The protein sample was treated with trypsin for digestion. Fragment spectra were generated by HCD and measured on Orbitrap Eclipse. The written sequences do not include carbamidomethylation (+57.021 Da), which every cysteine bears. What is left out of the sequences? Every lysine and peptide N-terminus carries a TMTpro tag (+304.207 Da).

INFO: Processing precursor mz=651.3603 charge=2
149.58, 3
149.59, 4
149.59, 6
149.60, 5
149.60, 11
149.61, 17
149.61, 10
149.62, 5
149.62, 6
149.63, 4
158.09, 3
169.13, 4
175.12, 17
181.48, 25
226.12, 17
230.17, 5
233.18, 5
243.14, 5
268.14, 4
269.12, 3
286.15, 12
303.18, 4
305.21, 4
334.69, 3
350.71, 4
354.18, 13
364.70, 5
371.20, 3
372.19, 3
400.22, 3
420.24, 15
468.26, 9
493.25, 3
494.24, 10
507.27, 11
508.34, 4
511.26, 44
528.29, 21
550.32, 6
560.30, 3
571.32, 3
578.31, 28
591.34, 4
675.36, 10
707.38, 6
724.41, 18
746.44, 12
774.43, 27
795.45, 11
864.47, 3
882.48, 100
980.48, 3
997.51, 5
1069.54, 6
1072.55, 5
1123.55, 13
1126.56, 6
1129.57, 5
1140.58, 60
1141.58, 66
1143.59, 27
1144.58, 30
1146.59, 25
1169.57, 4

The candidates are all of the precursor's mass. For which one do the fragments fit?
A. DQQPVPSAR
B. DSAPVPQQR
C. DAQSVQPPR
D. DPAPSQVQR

DSAPVPQQR (B). Matched fragment ions of the b and y series: 3 for A, 11 for B, 3 for C and 4 for D.

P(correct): 99%
Peaks accounted for: y1-17 (158.09); y1 (175.12); int. PQ (226.12); y2-17 (286.15); y2 (303.18); tag ion (305.21); int. PQQ (354.18); b1 (420.24); b2 (507.27); y4-17 (511.26); y4 (528.29); a3 (550.32); b3-18 (560.30); b3 (578.31); b4 (675.36); y6-17 (707.38); y6 (724.41); a5 (746.44); b5 (774.43); y7 (795.45); y8-18 (864.47); y8 (882.48)